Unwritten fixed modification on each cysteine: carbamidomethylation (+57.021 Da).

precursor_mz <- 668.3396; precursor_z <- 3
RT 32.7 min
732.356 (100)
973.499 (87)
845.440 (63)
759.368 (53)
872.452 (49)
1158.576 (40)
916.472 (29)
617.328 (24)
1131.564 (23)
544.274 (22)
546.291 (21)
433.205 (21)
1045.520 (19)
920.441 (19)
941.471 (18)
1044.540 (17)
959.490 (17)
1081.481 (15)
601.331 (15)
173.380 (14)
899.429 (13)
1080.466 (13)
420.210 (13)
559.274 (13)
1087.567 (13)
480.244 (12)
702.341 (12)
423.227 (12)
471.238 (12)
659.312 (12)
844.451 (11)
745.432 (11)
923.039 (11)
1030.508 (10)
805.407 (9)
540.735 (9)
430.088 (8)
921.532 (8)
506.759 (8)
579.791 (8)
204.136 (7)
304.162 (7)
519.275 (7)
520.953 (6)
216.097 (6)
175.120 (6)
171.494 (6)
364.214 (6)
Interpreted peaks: 175.120 (y1); 304.162 (y2); 433.205 (y3); 546.291 (y4); 617.328 (y5); 732.356 (y6); 845.440 (y7); 423.227 (y7++); 916.472 (y8); 973.499 (y9); 1044.540 (y10); 1131.564 (y11); 702.341 (b6); 759.368 (b7); 872.452 (b8); 959.490 (b9); 480.244 (b9++); 1030.508 (b10); 544.274 (b11++); 1158.576 (b12); 579.791 (b12++); 941.471 (b9-H2O); 471.238 (b9-H2O++); 506.759 (b10-H2O++); 844.451 (a8); 216.097 (SAG internal)
Best hit: SRLESEGISAGALDAIEER, probability 0.99
Modified residues: none
Molecular formula: C82H139N25O33
Mass error: +0.1 ppm
Matched intensity: 73%
Source protein: Acetoin:2,6-dichlorophenolindophenol oxidoreductase subunit alpha (acoA2, A0A0D8FWH8)
Residues: 278-296
Protein's organism: Ferrimicrobium acidiphilum
Measured neutral mass: 2001.997 Da
Order not shown by the fragments: S1-E6

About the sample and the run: Sample organism: Ferrimicrobium acidiphilum DSM 19497. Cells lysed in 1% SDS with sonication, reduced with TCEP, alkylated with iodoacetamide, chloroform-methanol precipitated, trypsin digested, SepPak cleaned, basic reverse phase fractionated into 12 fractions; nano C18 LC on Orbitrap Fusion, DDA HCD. Digestion protease: trypsin. Acquired on Orbitrap Fusion with HCD.